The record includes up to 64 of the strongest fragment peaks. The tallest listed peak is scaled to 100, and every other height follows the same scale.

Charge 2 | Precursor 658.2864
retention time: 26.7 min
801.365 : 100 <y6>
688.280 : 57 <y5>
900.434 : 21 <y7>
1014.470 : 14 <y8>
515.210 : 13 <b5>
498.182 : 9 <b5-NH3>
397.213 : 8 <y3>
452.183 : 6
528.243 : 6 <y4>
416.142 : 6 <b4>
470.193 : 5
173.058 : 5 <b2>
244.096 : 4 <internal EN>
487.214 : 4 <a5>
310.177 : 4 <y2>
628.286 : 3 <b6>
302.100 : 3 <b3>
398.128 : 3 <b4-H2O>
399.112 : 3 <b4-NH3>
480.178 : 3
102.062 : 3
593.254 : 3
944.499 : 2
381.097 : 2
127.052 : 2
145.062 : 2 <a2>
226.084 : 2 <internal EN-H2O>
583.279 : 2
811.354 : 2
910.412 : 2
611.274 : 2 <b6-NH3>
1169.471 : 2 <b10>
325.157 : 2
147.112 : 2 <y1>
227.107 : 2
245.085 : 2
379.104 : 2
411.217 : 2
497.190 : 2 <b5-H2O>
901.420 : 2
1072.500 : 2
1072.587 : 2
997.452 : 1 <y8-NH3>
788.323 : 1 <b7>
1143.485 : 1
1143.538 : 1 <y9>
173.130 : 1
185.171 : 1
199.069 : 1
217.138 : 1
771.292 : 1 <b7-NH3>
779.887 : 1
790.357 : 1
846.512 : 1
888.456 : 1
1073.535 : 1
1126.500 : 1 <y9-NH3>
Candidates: {"GDENVIC[Carbamidomethyl]MSYK": 0.99}
Monoisotopic mass: 1314.5584 Da | Bond coverage: 9 of 10 | Observed mass: 1314.558 Da | Residues whose order the peaks leave open: G1-D2

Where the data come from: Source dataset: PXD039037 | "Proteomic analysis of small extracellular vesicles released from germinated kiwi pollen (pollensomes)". Derived from Actinidia chinensis. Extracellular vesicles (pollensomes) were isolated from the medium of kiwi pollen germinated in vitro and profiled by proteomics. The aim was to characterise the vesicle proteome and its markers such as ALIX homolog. Recorded for this sample: material: extracellular vesicles from pollen; treatment: germinated pollen; medium: germination medium (10% sucrose, boric acid, calcium nitrate). enzyme=trypsin. What were the spectra measured on? TripleTOF 6600.